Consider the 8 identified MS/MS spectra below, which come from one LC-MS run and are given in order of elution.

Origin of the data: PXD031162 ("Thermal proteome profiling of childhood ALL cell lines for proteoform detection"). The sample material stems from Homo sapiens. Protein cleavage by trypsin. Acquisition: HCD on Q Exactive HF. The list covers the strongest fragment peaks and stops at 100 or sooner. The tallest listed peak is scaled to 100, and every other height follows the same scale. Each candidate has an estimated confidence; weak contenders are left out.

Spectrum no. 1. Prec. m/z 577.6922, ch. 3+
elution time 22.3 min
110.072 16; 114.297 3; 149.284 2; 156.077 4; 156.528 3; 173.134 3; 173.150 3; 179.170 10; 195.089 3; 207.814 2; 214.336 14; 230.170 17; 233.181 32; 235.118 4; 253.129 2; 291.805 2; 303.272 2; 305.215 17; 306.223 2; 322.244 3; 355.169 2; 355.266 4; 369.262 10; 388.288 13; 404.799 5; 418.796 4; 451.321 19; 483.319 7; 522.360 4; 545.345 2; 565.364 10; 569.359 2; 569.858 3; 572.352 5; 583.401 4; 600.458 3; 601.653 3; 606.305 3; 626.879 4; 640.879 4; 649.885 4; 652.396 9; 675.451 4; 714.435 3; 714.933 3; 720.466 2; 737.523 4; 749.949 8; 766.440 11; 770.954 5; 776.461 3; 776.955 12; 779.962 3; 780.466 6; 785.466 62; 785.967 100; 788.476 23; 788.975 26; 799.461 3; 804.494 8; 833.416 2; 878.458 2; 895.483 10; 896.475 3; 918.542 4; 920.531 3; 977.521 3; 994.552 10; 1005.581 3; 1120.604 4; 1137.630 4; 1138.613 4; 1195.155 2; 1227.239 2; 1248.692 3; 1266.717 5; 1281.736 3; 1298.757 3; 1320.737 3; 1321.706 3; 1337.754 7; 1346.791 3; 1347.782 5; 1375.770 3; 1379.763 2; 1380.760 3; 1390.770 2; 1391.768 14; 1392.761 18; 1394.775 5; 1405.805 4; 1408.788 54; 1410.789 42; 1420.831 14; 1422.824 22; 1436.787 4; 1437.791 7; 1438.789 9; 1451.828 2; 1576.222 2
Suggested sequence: [+304.2071]-K[+304.2071]VENSNK[+304.2071]
Match probability: 90%
Next best: none in contention
Matched intensity: 14%
Bond coverage: 6 of 6
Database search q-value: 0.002
Protein's organism: Homo sapiens
Residues the ladder does not order: none
Explained peaks:
  451.321 y1+
  565.364 y2+
  652.396 y3+
  766.440 y4+
  895.483 y5+
  994.552 y6+
  737.523 b1+
  369.262 b1++
  418.796 b2++
  483.319 b3++
  640.879 b6++
  878.458 y5-NH3+
  977.521 y6-NH3+
  305.215 intact tag

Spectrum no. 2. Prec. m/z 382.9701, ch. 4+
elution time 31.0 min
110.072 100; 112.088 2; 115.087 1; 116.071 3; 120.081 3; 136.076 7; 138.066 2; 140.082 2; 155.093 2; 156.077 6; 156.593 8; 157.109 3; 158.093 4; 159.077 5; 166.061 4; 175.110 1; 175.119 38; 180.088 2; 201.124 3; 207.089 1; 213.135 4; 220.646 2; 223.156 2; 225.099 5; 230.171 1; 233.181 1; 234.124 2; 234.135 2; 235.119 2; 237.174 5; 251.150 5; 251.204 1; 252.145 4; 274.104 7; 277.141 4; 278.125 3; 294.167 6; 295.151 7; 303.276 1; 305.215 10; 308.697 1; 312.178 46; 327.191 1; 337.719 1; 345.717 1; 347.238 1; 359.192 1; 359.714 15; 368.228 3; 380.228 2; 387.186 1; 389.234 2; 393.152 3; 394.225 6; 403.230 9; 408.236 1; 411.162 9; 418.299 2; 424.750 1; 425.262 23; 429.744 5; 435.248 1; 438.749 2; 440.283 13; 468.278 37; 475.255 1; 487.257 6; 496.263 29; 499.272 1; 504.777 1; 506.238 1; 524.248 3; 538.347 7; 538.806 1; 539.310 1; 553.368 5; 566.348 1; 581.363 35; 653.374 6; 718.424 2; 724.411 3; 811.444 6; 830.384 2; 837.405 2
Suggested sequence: [+304.2071]-YIHSADIIHR
Match probability: 99%
Next best: none in contention
Matched intensity: 84%
Bond coverage: 9 of 9
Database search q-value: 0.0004
Protein's organism: Homo sapiens
Residues the ladder does not order: none
Explained peaks:
  175.119 y1+
  312.178 y2+
  156.593 y2++
  425.262 y3+
  213.135 y3++
  538.347 y4+
  653.374 y5+
  327.191 y5++
  724.411 y6+
  811.444 y7+
  468.278 b1+
  581.363 b2+
  718.424 b3+
  359.714 b3++
  403.230 b4++
  438.749 b5++
  496.263 b6++
  157.109 y1-H2O+
  158.093 y1-NH3+
  294.167 y2-H2O+
  295.151 y2-NH3+
  408.236 y3-NH3+
  394.225 b4-H2O++
  429.744 b5-H2O++
  487.257 b6-H2O++
  440.283 a1+
  553.368 a2+
  159.077 int SA
  207.089 int HS-H2O
  223.156 int IH-CO
  225.099 int HS
  251.150 int IH
  274.104 int SAD
  387.186 int SADI
  411.162 int HSAD
  110.072 H immonium
  112.088 R-NH3 immonium
  136.076 Y immonium
  305.215 intact tag

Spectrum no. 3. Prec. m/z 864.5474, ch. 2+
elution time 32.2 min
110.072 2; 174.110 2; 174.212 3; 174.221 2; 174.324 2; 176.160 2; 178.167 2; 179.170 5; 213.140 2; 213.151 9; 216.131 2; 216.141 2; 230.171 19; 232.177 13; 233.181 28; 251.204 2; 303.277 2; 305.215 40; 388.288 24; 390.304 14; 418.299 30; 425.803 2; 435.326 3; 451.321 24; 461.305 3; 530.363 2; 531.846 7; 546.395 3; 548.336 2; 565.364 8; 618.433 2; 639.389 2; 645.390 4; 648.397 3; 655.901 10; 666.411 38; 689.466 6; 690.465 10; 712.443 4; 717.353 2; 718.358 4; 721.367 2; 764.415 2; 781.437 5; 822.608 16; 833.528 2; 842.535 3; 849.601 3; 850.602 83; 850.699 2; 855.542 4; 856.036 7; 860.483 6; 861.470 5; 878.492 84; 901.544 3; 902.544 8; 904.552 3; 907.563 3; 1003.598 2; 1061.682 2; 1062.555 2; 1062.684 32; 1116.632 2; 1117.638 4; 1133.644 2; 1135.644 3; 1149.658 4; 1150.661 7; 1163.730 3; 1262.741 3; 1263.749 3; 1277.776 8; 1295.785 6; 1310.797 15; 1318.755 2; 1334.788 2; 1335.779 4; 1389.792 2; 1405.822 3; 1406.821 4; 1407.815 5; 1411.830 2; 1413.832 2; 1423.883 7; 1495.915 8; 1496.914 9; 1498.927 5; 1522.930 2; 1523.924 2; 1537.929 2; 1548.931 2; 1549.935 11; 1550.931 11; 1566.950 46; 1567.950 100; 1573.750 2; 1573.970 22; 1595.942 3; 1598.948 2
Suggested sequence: [+304.2071]-LK[+304.2071]PDTNK[+304.2071]
Match probability: 99%
Next best: none in contention
Matched intensity: 48%
Bond coverage: 6 of 6
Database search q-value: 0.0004
Protein's organism: Homo sapiens
Residues the ladder does not order: none
Explained peaks:
  451.321 y1+
  565.364 y2+
  666.411 y3+
  781.437 y4+
  878.492 y5+
  1310.797 y6+
  655.901 y6++
  418.299 b1+
  850.602 b2+
  1062.684 b4+
  531.846 b4++
  1163.730 b5+
  1277.776 b6+
  639.389 b6++
  548.336 y2-NH3+
  648.397 y3-H2O+
  764.415 y4-NH3+
  860.483 y5-H2O+
  861.470 y5-NH3+
  390.304 a1+
  822.608 a2+
  855.542 p-H2O++
  856.036 p-NH3++
  530.363 int K[+304.2071]P
  645.390 int K[+304.2071]PD
  305.215 intact tag

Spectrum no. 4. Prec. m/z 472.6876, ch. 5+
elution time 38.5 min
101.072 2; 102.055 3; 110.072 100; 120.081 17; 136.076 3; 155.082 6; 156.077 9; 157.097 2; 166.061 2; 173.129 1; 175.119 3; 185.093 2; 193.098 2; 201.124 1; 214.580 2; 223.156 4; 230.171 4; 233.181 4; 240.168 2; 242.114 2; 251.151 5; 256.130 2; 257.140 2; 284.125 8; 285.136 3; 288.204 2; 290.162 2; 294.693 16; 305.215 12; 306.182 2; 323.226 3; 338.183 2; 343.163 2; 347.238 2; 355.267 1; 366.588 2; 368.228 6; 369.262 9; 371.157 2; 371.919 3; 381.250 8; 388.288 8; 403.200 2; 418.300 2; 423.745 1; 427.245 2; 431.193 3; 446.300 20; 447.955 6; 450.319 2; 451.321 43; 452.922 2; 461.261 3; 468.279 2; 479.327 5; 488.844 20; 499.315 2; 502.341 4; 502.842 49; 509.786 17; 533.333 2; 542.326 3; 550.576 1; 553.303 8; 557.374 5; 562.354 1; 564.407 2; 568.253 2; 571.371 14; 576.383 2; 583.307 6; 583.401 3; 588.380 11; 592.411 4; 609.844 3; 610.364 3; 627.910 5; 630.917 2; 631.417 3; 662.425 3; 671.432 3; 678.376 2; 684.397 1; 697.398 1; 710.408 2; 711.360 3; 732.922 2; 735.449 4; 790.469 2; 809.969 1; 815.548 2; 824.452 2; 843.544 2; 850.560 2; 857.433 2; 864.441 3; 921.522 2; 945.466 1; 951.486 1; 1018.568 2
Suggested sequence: [+304.2071]-K[+304.2071]PGIHLSPGEFHK[+304.2071]
Match probability: 99%
Next best: none in contention
Matched intensity: 72%
Bond coverage: 11 of 12
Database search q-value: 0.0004
Protein's organism: Homo sapiens
Residues the ladder does not order: P2-G3
Explained peaks:
  451.321 y1+
  588.380 y2+
  294.693 y2++
  735.449 y3+
  368.228 y3++
  461.261 y5++
  1018.568 y6+
  509.786 y6++
  553.303 y7++
  609.844 y8++
  678.376 y9++
  369.262 b1++
  446.300 b3++
  502.842 b4++
  571.371 b5++
  381.250 b5+++
  627.910 b6++
  671.432 b7++
  447.955 b7+++
  499.315 b9+++
  542.326 b10+++
  423.745 y4-H2O++
  662.425 b7-H2O++
  155.082 int PG
  157.097 int SP-CO
  173.129 int LS-CO
  185.093 int SP
  201.124 int LS
  223.156 int IH-CO
  242.114 int SPG
  251.151 int IH
  257.140 int FH-CO
  284.125 int PGE
  285.136 int FH
  338.183 int HLS
  371.157 int SPGE
  431.193 int PGEF
  568.253 int PGEFH
  102.055 E immonium
  110.072 H immonium
  120.081 F immonium
  305.215 intact tag

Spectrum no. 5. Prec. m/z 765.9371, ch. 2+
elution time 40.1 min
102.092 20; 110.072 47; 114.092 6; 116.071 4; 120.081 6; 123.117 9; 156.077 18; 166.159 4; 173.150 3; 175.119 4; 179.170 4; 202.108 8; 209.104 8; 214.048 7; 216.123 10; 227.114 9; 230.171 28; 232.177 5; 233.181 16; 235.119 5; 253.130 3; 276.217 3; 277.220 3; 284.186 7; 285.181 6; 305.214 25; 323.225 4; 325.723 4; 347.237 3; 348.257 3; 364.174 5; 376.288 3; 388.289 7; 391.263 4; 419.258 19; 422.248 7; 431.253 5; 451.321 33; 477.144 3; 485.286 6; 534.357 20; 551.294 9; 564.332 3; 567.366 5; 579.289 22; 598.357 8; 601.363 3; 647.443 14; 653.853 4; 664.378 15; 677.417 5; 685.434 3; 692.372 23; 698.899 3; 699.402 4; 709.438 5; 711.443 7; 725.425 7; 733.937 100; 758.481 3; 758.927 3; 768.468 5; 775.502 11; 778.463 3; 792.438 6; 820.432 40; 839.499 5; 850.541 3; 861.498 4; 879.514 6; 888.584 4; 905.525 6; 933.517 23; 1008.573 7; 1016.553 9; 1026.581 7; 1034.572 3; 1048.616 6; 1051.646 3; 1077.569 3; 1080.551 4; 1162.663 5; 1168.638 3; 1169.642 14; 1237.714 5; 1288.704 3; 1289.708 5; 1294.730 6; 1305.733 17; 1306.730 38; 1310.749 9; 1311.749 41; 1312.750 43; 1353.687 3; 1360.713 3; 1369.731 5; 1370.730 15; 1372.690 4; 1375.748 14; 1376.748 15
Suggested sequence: [+304.2071]-NC[+57.0215]IQLM[+15.9949]K[+304.2071]
Match probability: 99%
Next best: none in contention
Matched intensity: 39%
Bond coverage: 6 of 6
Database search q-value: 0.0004
Protein's organism: Homo sapiens
Residues the ladder does not order: none
Explained peaks:
  451.321 y1+
  598.357 y2+
  711.443 y3+
  839.499 y4+
  419.258 b1+
  579.289 b2+
  692.372 b3+
  820.432 b4+
  933.517 b5+
  1080.551 b6+
  534.357 y2-CH4SO+
  647.443 y3-CH4SO+
  775.502 y4-CH4SO+
  888.584 y5-CH4SO+
  1048.616 y6-CH4SO+
  1016.553 b6-CH4SO+
  391.263 a1+
  551.294 a2+
  664.378 a3+
  792.438 a4+
  905.525 a5+
  733.937 p-CH4SO++
  305.214 intact tag

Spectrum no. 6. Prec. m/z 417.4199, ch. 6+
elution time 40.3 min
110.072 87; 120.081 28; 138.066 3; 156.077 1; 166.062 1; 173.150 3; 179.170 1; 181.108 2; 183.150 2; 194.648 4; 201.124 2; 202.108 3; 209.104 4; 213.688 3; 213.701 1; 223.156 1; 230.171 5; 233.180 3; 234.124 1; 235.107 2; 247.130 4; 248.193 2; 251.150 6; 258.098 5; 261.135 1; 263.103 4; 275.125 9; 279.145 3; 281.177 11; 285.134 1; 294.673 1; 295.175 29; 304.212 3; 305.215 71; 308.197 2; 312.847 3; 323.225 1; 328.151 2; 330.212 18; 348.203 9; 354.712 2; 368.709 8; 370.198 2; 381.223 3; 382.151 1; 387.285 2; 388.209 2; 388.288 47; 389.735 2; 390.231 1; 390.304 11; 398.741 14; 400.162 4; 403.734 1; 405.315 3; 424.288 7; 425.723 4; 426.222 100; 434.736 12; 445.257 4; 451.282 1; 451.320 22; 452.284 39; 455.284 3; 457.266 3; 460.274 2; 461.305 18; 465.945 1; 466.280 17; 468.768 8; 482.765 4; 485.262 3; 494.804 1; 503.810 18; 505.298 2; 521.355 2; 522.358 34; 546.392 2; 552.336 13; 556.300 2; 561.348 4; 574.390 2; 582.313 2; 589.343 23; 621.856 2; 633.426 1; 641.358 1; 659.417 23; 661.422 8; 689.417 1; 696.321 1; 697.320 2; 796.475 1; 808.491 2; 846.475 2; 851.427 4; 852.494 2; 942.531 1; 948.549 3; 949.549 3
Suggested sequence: [+304.2071]-FHFDIK[+304.2071]PPLHHAK[+304.2071]
Match probability: 99%
Next best: none in contention
Matched intensity: 74%
Bond coverage: 12 of 12
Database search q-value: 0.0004
Protein's organism: Homo sapiens
Residues the ladder does not order: none
Explained peaks:
  451.320 y1+
  522.358 y2+
  659.417 y3+
  330.212 y3++
  796.475 y4+
  398.741 y4++
  455.284 y5++
  503.810 y6++
  552.336 y7++
  452.284 b1+
  589.343 b2+
  295.175 b2++
  368.709 b3++
  426.222 b4++
  482.765 b5++
  466.280 b6+++
  390.231 y4-NH3++
  424.288 a1+
  561.348 a2+
  181.108 int HA-CO
  209.104 int HA
  223.156 int LH-CO
  235.107 int FD-CO
  247.130 int HH-CO
  251.150 int LH
  263.103 int FD
  275.125 int HH
  285.134 int HF
  308.197 int PPL
  348.203 int PLH
  388.209 int LHH
  400.162 int HFD
  445.257 int PPLH
  485.262 int PLHH
  546.392 int IK[+304.2071]
  556.300 int PLHHA
  582.313 int PPLHH
  661.422 int DIK[+304.2071]
  808.491 int FDIK[+304.2071]
  110.072 H immonium
  120.081 F immonium
  305.215 intact tag

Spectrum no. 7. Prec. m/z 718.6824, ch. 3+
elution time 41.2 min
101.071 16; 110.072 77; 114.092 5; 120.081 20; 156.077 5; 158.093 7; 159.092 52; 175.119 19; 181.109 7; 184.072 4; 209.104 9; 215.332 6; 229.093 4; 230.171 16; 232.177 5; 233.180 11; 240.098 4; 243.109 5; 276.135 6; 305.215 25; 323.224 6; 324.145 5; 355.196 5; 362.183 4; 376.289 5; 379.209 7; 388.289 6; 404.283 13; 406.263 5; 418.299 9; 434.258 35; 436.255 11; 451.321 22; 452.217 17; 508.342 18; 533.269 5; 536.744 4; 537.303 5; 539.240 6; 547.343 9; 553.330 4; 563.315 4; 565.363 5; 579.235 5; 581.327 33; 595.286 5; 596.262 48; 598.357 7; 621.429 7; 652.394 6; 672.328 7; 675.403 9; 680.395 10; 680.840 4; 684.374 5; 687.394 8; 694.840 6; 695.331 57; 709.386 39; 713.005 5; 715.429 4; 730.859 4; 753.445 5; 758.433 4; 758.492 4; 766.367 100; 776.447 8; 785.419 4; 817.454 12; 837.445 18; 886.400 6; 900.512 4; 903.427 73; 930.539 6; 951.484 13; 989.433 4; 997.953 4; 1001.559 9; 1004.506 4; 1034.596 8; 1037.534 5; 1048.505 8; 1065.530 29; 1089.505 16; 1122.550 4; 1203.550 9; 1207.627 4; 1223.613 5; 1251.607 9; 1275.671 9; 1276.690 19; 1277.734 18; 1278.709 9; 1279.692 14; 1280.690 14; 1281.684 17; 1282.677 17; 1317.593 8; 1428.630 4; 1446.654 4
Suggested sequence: [+304.2071]-EFQQNNWHAVGC[+57.0215]GFR
Match probability: 99%
Next best: none in contention
Matched intensity: 65%
Bond coverage: 13 of 14
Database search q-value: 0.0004
Protein's organism: Homo sapiens
Residues the ladder does not order: G13-F14
Explained peaks:
  175.119 y1+
  379.209 y3+
  539.240 y4+
  596.262 y5+
  695.331 y6+
  766.367 y7+
  903.427 y8+
  452.217 y8++
  1089.505 y9+
  1203.550 y10+
  1317.593 y11+
  434.258 b1+
  581.327 b2+
  709.386 b3+
  837.445 b4+
  951.484 b5+
  1065.530 b6+
  1251.607 b7+
  694.840 b8++
  158.093 y1-NH3+
  362.183 y3-NH3+
  579.235 y5-NH3+
  886.400 y8-NH3+
  536.744 y9-NH3++
  1428.630 y12-NH3+
  563.315 b2-H2O+
  1048.505 b6-NH3+
  406.263 a1+
  553.330 a2+
  1037.534 a6+
  1223.613 a7+
  713.005 p-NH3+++
  181.109 int HA-CO
  209.104 int HA
  229.093 int NN
  243.109 int QN
  276.135 int FQ
  324.145 int WH
  101.071 Q immonium
  110.072 H immonium
  120.081 F immonium
  159.092 W immonium
  305.215 intact tag

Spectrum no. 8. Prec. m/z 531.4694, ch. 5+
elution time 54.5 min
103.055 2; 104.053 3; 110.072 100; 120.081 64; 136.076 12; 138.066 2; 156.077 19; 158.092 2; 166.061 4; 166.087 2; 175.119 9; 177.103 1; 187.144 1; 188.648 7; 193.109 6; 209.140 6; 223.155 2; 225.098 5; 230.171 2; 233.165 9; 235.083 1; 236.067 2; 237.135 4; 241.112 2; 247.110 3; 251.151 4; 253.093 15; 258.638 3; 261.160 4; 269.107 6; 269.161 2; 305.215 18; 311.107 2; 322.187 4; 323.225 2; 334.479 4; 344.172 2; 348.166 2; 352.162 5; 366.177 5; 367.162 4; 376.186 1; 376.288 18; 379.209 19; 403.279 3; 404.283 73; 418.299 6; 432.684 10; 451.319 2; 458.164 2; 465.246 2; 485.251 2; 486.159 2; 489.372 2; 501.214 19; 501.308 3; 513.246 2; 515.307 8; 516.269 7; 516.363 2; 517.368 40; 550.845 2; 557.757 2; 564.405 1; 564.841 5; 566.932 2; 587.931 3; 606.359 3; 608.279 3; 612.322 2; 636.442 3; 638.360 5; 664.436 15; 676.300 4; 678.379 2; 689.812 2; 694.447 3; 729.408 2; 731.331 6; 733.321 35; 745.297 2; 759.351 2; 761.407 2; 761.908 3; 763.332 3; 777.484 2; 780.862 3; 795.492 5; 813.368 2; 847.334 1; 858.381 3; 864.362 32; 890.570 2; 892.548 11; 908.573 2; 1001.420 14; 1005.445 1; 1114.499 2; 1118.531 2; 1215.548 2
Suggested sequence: [+304.2071]-VLFLDHVM[+15.9949]YTIHMGC[+57.0215]HGFR
Match probability: 99%
Next best: none in contention
Matched intensity: 84%
Bond coverage: 17 of 18
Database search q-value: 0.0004
Protein's organism: Homo sapiens
Residues the ladder does not order: L4-D5
Explained peaks:
  175.119 y1+
  322.187 y2+
  379.209 y3+
  516.269 y4+
  258.638 y4++
  676.300 y5+
  733.321 y6+
  367.162 y6++
  864.362 y7+
  432.684 y7++
  1001.420 y8+
  501.214 y8++
  334.479 y8+++
  1114.499 y9+
  557.757 y9++
  1215.548 y10+
  608.279 y10++
  689.812 y11++
  763.332 y12++
  587.931 y14+++
  404.283 b1+
  517.368 b2+
  664.436 b3+
  892.548 b5+
  515.307 b6++
  564.841 b7++
  638.360 b8++
  158.092 y1-NH3+
  847.334 y7-NH3+
  731.331 y12-CH4SO++
  761.407 b10-H2O++
  376.288 a1+
  489.372 a2+
  636.442 a3+
  209.140 int HV-CO
  223.155 int IH-CO
  225.098 int DH-CO
  233.165 int LF-CO
  237.135 int HV
  241.112 int HM-CO
  247.110 int VM[+15.9949]
  251.151 int IH
  253.093 int DH
  261.160 int LF
  269.107 int HM
  311.107 int M[+15.9949]Y
  352.162 int DHV
  366.177 int LDH
  376.186 int FLD
  465.246 int LDHV
  486.159 int HMGC[+57.0215]
  513.246 int FLDH
  104.053 M immonium
  110.072 H immonium
  120.081 F immonium
  136.076 Y immonium
  305.215 intact tag
  761.908 b10-H2O++ 13C